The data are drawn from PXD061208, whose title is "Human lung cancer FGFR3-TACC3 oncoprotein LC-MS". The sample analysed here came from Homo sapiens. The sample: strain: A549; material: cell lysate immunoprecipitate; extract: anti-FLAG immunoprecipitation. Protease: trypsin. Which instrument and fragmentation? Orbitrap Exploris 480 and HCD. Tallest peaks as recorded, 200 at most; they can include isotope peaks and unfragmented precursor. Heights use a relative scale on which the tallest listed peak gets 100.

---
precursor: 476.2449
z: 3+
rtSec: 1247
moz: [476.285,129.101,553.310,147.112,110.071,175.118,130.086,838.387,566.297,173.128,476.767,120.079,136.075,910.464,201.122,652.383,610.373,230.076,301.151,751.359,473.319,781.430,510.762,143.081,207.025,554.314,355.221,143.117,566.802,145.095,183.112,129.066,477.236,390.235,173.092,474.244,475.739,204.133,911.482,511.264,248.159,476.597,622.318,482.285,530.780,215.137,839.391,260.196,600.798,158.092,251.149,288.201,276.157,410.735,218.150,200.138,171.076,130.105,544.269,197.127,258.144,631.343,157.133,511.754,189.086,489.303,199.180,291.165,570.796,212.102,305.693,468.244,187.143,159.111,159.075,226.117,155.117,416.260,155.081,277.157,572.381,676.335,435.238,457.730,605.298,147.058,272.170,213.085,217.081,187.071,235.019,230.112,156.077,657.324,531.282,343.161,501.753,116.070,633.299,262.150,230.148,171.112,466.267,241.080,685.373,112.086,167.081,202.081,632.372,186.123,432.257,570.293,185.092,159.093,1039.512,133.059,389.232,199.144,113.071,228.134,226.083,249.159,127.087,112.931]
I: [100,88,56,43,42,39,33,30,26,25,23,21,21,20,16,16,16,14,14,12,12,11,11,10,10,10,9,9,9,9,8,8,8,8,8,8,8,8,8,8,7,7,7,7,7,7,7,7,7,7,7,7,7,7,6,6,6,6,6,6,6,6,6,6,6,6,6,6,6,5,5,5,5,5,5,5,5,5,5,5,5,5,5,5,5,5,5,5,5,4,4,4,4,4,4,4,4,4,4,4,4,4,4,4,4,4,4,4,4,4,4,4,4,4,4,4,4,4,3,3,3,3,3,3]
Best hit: LSSTQEEVHQLR, near certain
Modifications: none
Theoretical neutral mass: 1425.7212 Da
Intensity explained: 24%
Cleavages seen: 10 of 11
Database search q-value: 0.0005
Protein's organism: Homo sapiens
Stretches of unproven order: T4-Q5
Assigned peaks: 110.071 is Imm-H, 112.086 is Imm-R-NH3, 158.092 is y1-NH3, 173.128 is a2, 175.118 is y1, 183.112 is b2-H2O, 201.122 is b2, 288.201 is y2, 416.260 is y3, 510.762 is y8-H2O²⁺, 511.264 is y8-H2O²⁺ iso1, 553.310 is y4, 554.314 is y4 iso1, 570.293 is y9²⁺, 570.796 is y9²⁺ iso1, 605.298 is y10-NH3²⁺, 652.383 is y5, 657.324 is y11²⁺, 781.430 is y6, 910.464 is y7